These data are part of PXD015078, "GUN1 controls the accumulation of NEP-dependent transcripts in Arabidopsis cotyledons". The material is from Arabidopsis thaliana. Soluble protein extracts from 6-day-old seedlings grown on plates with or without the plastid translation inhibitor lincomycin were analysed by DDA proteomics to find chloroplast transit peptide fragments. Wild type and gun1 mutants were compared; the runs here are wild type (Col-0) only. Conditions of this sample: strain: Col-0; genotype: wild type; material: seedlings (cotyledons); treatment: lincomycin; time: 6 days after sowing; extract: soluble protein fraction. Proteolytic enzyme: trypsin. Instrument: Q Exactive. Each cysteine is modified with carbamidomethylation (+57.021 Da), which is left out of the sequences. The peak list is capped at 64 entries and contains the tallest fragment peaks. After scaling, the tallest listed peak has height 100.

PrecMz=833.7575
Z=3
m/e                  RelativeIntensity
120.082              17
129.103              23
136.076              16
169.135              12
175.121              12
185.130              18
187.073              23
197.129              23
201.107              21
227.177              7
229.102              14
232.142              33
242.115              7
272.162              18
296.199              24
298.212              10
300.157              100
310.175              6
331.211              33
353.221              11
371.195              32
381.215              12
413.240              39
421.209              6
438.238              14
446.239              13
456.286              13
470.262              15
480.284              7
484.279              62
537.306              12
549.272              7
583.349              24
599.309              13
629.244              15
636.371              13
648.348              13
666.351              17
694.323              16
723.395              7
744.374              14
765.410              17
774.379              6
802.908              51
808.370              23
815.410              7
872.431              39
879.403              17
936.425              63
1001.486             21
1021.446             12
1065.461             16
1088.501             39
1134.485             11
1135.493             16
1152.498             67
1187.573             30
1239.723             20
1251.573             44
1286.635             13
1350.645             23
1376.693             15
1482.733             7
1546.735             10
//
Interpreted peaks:
300.157  b3
1152.498  y11
936.425  y9
484.279  b5
1251.573  y12
872.431  y9-CH4SO
413.240  b4
1088.501  y11-CH4SO
331.211  y3
232.142  y2
1187.573  y12-CH4SO
583.349  b6
296.199  int. PVV
187.073  b2
197.129  int. PV
808.370  y7
1350.645  y13
185.130  int. AI
272.162  a3
879.403  y8
1065.461  y10
694.323  y6
446.239  y4
456.286  a5
1286.635  y13-CH4SO
175.121  y1
169.135  int. PV-CO
381.215  int. PSPV
1134.485  y11-H2O
298.212  int. AIL
227.177  int. IL
480.284  int. PSPVV
242.115  int. GPS
815.410  y8-CH4SO
Candidate: DAILAVEGPSPVVVSEGANTM(ox)DVGR
Certainty: 0.99
Formula: C105H175N29O39S
Calculated mass: 2498.2323 Da
Mass error: +7.4 ppm
Bond coverage: 17 of 24
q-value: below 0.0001
Observed mass: 2498.251 Da
Residues whose order the peaks leave open: D1-A2, E7-V12, T20-M21